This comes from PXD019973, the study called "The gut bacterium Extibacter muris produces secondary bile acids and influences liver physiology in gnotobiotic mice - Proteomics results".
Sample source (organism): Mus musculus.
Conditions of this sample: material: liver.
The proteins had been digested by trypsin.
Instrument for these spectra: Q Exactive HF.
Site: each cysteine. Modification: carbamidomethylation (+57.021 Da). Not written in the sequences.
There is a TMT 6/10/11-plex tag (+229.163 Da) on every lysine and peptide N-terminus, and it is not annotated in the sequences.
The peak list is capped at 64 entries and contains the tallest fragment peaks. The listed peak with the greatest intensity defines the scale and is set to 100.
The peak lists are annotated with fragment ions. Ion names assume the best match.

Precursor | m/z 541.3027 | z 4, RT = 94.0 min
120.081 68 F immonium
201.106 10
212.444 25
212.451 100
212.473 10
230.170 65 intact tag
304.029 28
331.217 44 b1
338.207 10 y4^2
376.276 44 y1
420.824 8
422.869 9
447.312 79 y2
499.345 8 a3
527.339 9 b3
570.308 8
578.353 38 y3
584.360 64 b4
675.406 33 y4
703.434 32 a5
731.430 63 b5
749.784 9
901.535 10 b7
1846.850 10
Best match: TPVGFIGLGNMGNPMAK
Confidence in the match: 99%
Elemental formula: C91[13C]8H162N22[15N]2O25S2; Theoretical neutral mass: 2161.1793 Da; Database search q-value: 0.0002; Protein: 3-hydroxyisobutyrate dehydrogenase, mitochondrial (Hibadh, Q99L13); Protein positions: 39-55; Observed mass: 2161.182 Da